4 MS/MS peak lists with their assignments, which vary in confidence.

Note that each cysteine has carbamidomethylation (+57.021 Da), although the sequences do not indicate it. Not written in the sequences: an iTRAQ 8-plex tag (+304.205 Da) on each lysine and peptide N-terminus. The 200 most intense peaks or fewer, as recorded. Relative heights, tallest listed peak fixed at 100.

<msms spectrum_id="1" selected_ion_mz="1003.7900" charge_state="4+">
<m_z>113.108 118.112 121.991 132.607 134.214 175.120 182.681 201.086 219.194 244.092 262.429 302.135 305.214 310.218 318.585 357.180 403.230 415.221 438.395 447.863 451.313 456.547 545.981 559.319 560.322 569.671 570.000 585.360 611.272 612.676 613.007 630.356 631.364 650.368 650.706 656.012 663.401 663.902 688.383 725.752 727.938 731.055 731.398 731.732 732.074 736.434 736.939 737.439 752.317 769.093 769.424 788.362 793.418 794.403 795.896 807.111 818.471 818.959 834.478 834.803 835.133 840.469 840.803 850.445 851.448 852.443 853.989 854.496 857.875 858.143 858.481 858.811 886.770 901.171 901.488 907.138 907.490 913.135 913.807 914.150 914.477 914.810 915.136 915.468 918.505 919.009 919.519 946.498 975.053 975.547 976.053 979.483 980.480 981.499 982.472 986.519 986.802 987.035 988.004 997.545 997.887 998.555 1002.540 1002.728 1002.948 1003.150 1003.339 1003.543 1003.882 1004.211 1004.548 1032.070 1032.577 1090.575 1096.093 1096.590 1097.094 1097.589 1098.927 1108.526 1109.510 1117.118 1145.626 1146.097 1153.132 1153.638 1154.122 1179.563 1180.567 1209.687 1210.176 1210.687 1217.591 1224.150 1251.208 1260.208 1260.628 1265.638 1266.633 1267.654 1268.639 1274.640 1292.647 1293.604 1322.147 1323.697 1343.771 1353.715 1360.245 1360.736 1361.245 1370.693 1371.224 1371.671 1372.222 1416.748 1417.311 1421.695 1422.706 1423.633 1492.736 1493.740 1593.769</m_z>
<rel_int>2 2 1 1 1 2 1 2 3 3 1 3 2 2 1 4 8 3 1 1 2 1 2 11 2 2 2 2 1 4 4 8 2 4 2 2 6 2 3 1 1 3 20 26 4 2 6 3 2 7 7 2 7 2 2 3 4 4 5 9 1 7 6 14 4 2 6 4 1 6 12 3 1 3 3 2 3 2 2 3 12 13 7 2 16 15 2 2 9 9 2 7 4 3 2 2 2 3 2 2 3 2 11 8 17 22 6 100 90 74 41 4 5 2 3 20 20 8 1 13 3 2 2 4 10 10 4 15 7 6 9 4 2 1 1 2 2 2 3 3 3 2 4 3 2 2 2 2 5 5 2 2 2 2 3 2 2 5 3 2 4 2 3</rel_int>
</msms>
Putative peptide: KFVADGVFYAELNELLTAELAEEGYAGVEVR at M+1
Probability correct: 0.99
Alternative assignments: nothing close
Elemental formula: C169[13C]14H284N42[15N]2O56
Theoretical neutral mass: 4010.1138 Da
Backbone bonds with an ion: 23 of 30
Organism: Phaeodactylum tricornutum
Stretches of unproven order: K1-D5, G6-V7, G27-V28, E29-V30
Annotation:
* 113.108 = tag reporter
* 118.112 = tag reporter
* 175.120 = y1
* 201.086 = internal-AE
* 244.092 = internal-NE
* 302.135 = internal-TAE
* 305.214 = intact tag
* 403.230 = y3
* 415.221 = internal-LTAE
* 559.319 = y5
* 560.322 = y5 iso1
* 585.360 = b5 2+
* 630.356 = y6
* 631.364 = y6 iso1
* 663.401 = b7 2+
* 663.902 = b7 2+ iso1
* 727.938 = b8-H2O 2+
* 736.939 = b8 2+
* 737.439 = b8 2+ iso1
* 793.418 = y7
* 818.471 = b9 2+
* 850.445 = y8
* 851.448 = y8 iso1
* 853.989 = b10 2+
* 854.496 = b10 2+ iso1
* 918.505 = b11 2+
* 919.009 = b11 2+ iso1
* 919.519 = b11 2+ iso2
* 975.053 = b12 2+
* 975.547 = b12 2+ iso1
* 976.053 = b12 2+ iso2
* 979.483 = y9
* 980.480 = y9 iso1
* 1032.070 = b13 2+
* 1032.577 = b13 2+ iso1
* 1096.590 = b14 2+
* 1097.094 = b14 2+ iso1
* 1097.589 = b14 2+ iso2
* 1108.526 = y10
* 1153.132 = b15 2+
* 1153.638 = b15 2+ iso1
* 1179.563 = y11
* 1180.567 = y11 iso1
* 1209.687 = b16 2+
* 1251.208 = b17-H2O 2+
* 1260.208 = b17 2+
* 1274.640 = y12-H2O
* 1292.647 = y12
* 1360.245 = b19 2+
* 1360.736 = b19 2+ iso1
* 1361.245 = b19 2+ iso2
* 1421.695 = y13
* 1422.706 = y13 iso1
* 1492.736 = y14
* 1493.740 = y14 iso1
* 1593.769 = y15

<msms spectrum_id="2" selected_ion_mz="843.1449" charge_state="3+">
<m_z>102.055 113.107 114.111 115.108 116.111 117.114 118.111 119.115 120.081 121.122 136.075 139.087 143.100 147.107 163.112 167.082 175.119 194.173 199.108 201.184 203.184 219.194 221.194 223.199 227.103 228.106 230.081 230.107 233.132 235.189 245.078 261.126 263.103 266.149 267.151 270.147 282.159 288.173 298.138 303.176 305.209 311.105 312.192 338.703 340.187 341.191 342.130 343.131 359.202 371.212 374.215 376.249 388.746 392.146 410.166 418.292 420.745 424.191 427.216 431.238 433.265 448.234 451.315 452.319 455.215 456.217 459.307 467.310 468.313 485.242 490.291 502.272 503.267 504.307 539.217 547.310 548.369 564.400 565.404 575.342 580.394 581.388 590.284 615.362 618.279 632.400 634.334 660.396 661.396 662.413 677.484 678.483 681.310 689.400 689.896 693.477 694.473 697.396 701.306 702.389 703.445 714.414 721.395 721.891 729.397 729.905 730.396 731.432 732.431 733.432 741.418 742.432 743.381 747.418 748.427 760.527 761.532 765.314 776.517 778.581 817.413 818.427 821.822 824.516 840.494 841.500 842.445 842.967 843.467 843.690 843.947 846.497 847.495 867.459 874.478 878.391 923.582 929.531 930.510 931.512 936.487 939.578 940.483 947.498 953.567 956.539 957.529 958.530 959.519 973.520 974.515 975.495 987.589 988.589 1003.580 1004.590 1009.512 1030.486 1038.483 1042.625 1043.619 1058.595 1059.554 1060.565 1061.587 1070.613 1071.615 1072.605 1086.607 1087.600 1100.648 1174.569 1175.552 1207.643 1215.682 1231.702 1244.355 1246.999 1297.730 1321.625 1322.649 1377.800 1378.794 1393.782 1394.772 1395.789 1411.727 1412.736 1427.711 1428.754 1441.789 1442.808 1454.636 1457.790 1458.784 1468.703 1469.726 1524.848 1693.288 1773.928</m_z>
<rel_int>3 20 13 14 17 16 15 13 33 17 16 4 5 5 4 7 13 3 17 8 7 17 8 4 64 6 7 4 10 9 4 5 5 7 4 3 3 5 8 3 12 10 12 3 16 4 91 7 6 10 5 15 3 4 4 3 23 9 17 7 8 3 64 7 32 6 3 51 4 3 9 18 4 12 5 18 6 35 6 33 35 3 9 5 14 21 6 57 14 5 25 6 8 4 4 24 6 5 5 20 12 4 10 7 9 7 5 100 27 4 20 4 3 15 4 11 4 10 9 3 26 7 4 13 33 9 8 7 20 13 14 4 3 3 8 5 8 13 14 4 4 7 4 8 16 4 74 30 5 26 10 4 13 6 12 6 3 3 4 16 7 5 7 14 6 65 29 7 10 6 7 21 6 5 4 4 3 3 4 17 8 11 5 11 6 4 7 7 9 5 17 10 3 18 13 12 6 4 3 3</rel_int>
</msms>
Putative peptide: ANGLAPEIPEDLYM[Dioxidation]LIK
Probability correct: 0.90
Alternative assignments: nothing close
Elemental formula: C100[13C]14H187N25[15N]2O34S
Theoretical neutral mass: 2526.3865 Da
Backbone bonds with an ion: 12 of 16
Organism: Phaeodactylum tricornutum
Stretches of unproven order: P6-E7, P9-D11, Y13-M14
Annotation:
* 102.055 = imm(E)
* 113.107 = tag reporter
* 114.111 = tag reporter
* 115.108 = tag reporter
* 116.111 = tag reporter
* 117.114 = tag reporter
* 118.111 = tag reporter
* 119.115 = tag reporter
* 121.122 = tag reporter
* 136.075 = imm(Y)
* 298.138 = internal-APE
* 305.209 = intact tag
* 340.187 = internal-PEI
* 341.191 = internal-PEI iso1
* 342.130 = internal-PED
* 343.131 = internal-PED iso1
* 376.249 = b1
* 451.315 = y1
* 452.319 = y1 iso1
* 455.215 = internal-IPED
* 456.217 = internal-IPED iso1
* 490.291 = b2
* 547.310 = b3
* 564.400 = y2
* 565.404 = y2 iso1
* 618.279 = internal-PEDLY
* 632.400 = a4
* 660.396 = b4
* 661.396 = b4 iso1
* 677.484 = y3
* 678.483 = y3 iso1
* 681.310 = internal-PEIPED
* 714.414 = b5-NH3
* 729.397 = y9 2+
* 729.905 = y9 2+ iso1
* 731.432 = b5
* 732.431 = b5 iso1
* 733.432 = b5 iso2
* 929.531 = a7
* 957.529 = b7
* 958.530 = b7 iso1
* 1003.580 = y5
* 1004.590 = y5 iso1
* 1070.613 = b8
* 1071.615 = b8 iso1
* 1411.727 = b11
* 1412.736 = b11 iso1
* 1457.790 = y9
* 1458.784 = y9 iso1

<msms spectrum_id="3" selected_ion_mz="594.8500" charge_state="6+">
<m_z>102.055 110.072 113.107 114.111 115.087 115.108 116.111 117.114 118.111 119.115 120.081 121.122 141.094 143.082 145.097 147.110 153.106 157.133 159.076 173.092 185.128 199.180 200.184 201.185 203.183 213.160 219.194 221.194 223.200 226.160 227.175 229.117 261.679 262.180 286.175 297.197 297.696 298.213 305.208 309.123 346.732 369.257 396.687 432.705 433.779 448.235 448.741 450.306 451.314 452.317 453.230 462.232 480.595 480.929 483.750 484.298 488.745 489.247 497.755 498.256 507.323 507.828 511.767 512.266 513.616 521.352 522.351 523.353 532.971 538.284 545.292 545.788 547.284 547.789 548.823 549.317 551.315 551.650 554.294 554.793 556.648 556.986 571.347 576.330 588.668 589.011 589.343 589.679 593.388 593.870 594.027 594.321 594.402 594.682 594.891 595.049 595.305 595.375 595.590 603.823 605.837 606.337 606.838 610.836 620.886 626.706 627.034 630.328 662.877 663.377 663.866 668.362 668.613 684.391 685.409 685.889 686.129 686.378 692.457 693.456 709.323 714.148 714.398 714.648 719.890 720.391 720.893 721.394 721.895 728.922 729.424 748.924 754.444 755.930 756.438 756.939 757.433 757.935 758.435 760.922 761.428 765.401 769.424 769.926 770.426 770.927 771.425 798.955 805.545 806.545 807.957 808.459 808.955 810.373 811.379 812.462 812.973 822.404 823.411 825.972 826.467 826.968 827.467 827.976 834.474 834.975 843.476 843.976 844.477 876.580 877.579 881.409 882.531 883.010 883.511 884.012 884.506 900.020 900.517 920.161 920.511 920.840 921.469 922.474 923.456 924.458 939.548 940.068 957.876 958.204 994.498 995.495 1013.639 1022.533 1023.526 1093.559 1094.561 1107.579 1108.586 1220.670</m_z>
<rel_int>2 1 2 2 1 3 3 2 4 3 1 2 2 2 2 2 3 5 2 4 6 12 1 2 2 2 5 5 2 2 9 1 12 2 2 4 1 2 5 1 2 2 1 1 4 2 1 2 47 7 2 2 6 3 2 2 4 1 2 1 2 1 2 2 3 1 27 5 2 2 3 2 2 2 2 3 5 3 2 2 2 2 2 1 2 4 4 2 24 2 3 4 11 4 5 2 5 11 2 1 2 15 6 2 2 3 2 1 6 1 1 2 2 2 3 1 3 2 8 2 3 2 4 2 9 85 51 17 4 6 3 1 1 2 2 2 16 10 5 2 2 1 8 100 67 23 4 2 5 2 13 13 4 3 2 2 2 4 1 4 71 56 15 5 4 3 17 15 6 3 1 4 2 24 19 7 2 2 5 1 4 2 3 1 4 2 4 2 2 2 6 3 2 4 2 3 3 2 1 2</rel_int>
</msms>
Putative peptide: KETEDLDVIIIATGSEVQHALVAAK at M+1
Probability correct: 0.99
Alternative assignments: nothing close
Elemental formula: C137[13C]21H268N39[15N]3O49
Theoretical neutral mass: 3562.0386 Da
Backbone bonds with an ion: 24 of 24
Stretches of unproven order: none
Annotation:
* 102.055 = imm(E)
* 110.072 = imm(H)
* 113.107 = tag reporter
* 114.111 = tag reporter
* 115.087 = internal-AA-CO
* 115.108 = tag reporter
* 116.111 = tag reporter
* 117.114 = tag reporter
* 118.111 = tag reporter
* 119.115 = tag reporter
* 121.122 = tag reporter
* 143.082 = internal-AA
* 145.097 = internal-AT-CO
* 157.133 = internal-IA-CO
* 159.076 = internal-TG
* 173.092 = internal-AT
* 185.128 = internal-IA
* 199.180 = internal-II-CO
* 200.184 = internal-II-CO iso1
* 213.160 = internal-VI
* 226.160 = y1 2+
* 227.175 = internal-II
* 229.117 = internal-DL
* 261.679 = y2 2+
* 262.180 = y2 2+ iso1
* 286.175 = internal-IAT
* 297.197 = y3 2+
* 297.696 = y3 2+ iso1
* 298.213 = internal-IIA
* 346.732 = y4 2+
* 369.257 = b1 2+
* 433.779 = b2 2+
* 451.314 = y1
* 452.317 = y1 iso1
* 484.298 = b3 2+
* 507.323 = y7 2+
* 507.828 = y7 2+ iso1
* 522.351 = y2
* 523.353 = y2 iso1
* 548.823 = b4 2+
* 571.347 = y8 2+
* 606.337 = b5 2+
* 606.838 = b5 2+ iso1
* 620.886 = y9 2+
* 662.877 = b6 2+
* 663.377 = b6 2+ iso1
* 685.409 = y10 2+
* 692.457 = y4
* 693.456 = y4 iso1
* 720.391 = b7 2+
* 720.893 = b7 2+ iso1
* 721.394 = b7 2+ iso2
* 721.895 = b7 2+ iso3
* 728.922 = y11 2+
* 729.424 = y11 2+ iso1
* 748.924 = y12-NH3 2+
* 757.433 = y12 2+
* 757.935 = y12 2+ iso1
* 758.435 = y12 2+ iso2
* 760.922 = b8-H2O 2+
* 761.428 = b8-H2O 2+ iso1
* 769.926 = b8 2+
* 770.426 = b8 2+ iso1
* 770.927 = b8 2+ iso2
* 771.425 = b8 2+ iso3
* 798.955 = y13-H2O 2+
* 805.545 = y5
* 806.545 = y5 iso1
* 807.957 = y13 2+
* 808.459 = y13 2+ iso1
* 808.955 = y13 2+ iso2
* 826.467 = b9 2+
* 826.968 = b9 2+ iso1
* 827.467 = b9 2+ iso2
* 827.976 = b9 2+ iso3
* 834.474 = y14-H2O 2+
* 834.975 = y14-H2O 2+ iso1
* 843.476 = y14 2+
* 843.976 = y14 2+ iso1
* 844.477 = y14 2+ iso2
* 876.580 = y6
* 877.579 = y6 iso1
* 883.010 = b10 2+
* 883.511 = b10 2+ iso1
* 884.012 = b10 2+ iso2
* 884.506 = b10 2+ iso3
* 900.020 = y15 2+
* 900.517 = y15 2+ iso1
* 920.161 = b20 3+
* 939.548 = b11 2+
* 957.876 = b21 3+
* 958.204 = b21 3+ iso1
* 1013.639 = y7

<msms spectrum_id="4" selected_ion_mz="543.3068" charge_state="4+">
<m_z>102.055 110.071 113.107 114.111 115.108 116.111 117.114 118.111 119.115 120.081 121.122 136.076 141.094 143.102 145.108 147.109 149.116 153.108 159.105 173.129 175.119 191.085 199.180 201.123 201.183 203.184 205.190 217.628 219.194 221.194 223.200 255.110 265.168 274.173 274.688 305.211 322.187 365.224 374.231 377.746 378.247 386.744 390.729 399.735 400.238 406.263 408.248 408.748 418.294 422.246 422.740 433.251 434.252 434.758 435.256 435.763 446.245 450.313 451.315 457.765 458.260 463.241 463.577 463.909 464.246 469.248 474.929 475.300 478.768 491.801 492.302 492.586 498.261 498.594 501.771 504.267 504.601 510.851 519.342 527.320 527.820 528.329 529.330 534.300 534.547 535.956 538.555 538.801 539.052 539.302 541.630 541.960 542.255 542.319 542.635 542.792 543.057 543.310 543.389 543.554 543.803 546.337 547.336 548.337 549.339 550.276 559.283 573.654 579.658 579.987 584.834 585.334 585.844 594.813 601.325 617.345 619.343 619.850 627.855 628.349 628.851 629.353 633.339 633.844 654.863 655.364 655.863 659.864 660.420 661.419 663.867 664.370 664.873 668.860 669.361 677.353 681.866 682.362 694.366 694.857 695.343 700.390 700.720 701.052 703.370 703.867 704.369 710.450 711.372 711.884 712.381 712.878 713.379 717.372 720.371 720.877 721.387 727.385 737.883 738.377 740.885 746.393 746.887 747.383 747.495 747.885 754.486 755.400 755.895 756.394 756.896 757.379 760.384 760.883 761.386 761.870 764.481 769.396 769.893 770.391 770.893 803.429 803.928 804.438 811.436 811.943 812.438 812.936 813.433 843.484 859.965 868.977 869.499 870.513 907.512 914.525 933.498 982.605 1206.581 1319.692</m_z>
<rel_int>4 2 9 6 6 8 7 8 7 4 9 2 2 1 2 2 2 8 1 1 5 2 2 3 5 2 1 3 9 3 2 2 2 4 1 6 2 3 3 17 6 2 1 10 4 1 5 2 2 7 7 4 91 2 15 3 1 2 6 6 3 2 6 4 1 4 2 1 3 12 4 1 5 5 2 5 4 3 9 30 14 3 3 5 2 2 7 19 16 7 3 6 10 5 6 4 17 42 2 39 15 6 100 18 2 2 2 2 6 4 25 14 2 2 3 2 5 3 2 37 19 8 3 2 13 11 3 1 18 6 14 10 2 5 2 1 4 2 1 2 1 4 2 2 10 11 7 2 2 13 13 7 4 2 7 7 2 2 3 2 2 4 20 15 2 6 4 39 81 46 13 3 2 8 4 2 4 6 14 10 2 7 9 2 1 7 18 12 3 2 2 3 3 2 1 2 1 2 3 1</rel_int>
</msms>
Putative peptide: ELISN[Ammonia-loss]ASDALDKFR
Probability correct: 0.75
Alternative assignments: nothing close
Annotation:
* 102.055 = imm(E)
* 113.107 = tag reporter
* 114.111 = tag reporter
* 115.108 = tag reporter
* 116.111 = tag reporter
* 117.114 = tag reporter
* 118.111 = tag reporter
* 119.115 = tag reporter
* 121.122 = tag reporter
* 173.129 = internal-IS-CO
* 175.119 = y1
* 201.123 = internal-IS
* 305.211 = intact tag
* 322.187 = y2
* 377.746 = y3 2+
* 378.247 = y3 2+ iso1
* 406.263 = a1
* 434.252 = b1
* 435.256 = b1 iso1
* 491.801 = y5 2+
* 492.302 = y5 2+ iso1
* 504.267 = y11 3+
* 504.601 = y11 3+ iso1
* 519.342 = a2
* 527.320 = y6 2+
* 527.820 = y6 2+ iso1
* 529.330 = b2-H2O
* 538.801 = parent-H2O 4+
* 539.052 = parent-NH3 4+
* 539.302 = parent-NH3 4+ iso1
* 547.336 = b2
* 548.337 = internal-DK
* 549.339 = internal-DK iso1
* 579.658 = y13 3+
* 579.987 = y13 3+ iso1
* 584.834 = y7 2+
* 585.334 = y7 2+ iso1
* 619.343 = y8-H2O 2+
* 619.850 = y8-H2O 2+ iso1
* 628.349 = y8 2+
* 628.851 = y8 2+ iso1
* 629.353 = y8 2+ iso2
* 654.863 = y9-H2O 2+
* 655.364 = y9-H2O 2+ iso1
* 655.863 = y9-H2O 2+ iso2
* 660.420 = b3
* 661.419 = internal-LDK
* 663.867 = y9 2+
* 664.370 = y9 2+ iso1
* 664.873 = y9 2+ iso2
* 703.370 = y10-H2O 2+
* 703.867 = y10-NH3 2+
* 704.369 = y10-NH3 2+ iso1
* 712.381 = y10 2+
* 712.878 = y10 2+ iso1
* 713.379 = y10 2+ iso2
* 746.887 = y11-H2O 2+
* 747.383 = y11-H2O 2+ iso1
* 747.885 = y11-H2O 2+ iso2
* 754.486 = y3
* 755.895 = y11 2+
* 756.394 = y11 2+ iso1
* 756.896 = y11 2+ iso2
* 803.429 = y12-H2O 2+
* 803.928 = y12-NH3 2+
* 812.438 = y12 2+
* 812.936 = y12 2+ iso1
* 813.433 = y12 2+ iso2
* 859.965 = y13-H2O 2+
* 868.977 = y13 2+
* 869.499 = y4
* 982.605 = y5

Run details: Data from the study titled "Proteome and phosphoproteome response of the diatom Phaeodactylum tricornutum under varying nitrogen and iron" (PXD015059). The sample under study is from Phaeodactylum tricornutum. enzyme=trypsin. Instrument for these spectra: LTQ Orbitrap Velos.